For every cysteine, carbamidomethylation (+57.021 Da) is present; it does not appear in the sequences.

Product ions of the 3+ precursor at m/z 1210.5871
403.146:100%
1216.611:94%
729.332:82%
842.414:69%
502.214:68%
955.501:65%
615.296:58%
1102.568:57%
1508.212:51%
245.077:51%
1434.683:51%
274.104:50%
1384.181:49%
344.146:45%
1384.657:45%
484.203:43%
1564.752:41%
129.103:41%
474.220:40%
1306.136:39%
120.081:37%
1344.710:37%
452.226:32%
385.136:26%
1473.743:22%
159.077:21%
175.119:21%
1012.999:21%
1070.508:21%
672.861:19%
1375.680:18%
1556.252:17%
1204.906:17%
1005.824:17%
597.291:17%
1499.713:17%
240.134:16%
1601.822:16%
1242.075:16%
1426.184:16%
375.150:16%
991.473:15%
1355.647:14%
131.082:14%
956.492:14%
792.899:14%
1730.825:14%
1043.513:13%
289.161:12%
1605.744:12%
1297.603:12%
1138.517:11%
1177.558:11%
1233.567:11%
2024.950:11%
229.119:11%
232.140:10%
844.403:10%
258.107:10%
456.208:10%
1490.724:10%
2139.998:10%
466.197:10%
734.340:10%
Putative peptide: SADEVLFTGVKEVDDFFEQEKNFLINYYNR
Certainty: 99%
Mods: none; Elemental formula: C166H241N39O53; Explained intensity: 88%; Organism: Homo sapiens
Annotated peaks: 175.119: y1; 289.161: y2; 452.226: y3; 729.332: y5; 842.414: y6; 955.501: y7; 1102.568: y8; 1216.611: y9; 1344.710: y10; 672.861: y10^2; 1473.743: y11; 1601.822: y12; 1730.825: y13; 2024.950: y15; 1012.999: y15^2; 2139.998: y16; 1070.508: y16^2; 1177.558: y18^2; 1242.075: y19^2; 1306.136: y20^2; 1355.647: y21^2; 1384.181: y22^2; 1434.683: y23^2; 1564.752: y25^2; 159.077: b2; 274.104: b3; 403.146: b4; 502.214: b5; 615.296: b6; 1490.724: b14; 1605.744: b15; 1508.212: b26^2; 792.899: y12-NH3^2; 1233.567: y19-NH3^2; 1297.603: y20-NH3^2; 1375.680: y22-NH3^2; 1426.184: y23-NH3^2; 1556.252: y25-NH3^2; 385.136: b4-H2O; 484.203: b5-H2O; 597.291: b6-H2O; 1499.713: b26-NH3^2; 131.082: a2; 375.150: a4; 474.220: a5; 1204.906: p-NH3^3; 229.119: int EV; 245.077: int DE; 258.107: int EQ; 344.146: int DEV; 120.081: immonium F

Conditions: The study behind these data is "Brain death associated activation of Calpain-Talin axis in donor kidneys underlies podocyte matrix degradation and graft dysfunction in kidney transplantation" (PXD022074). Taxonomy: Homo sapiens. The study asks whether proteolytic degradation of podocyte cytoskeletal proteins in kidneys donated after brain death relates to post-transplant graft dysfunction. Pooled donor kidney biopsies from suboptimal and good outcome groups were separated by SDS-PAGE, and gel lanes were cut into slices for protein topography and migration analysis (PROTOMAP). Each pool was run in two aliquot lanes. Sample details: run type: fraction series; material: kidney cortex biopsy, pooled; fraction: gel slice 14. Proteolysis: trypsin. What were the spectra measured on? Q Exactive HF.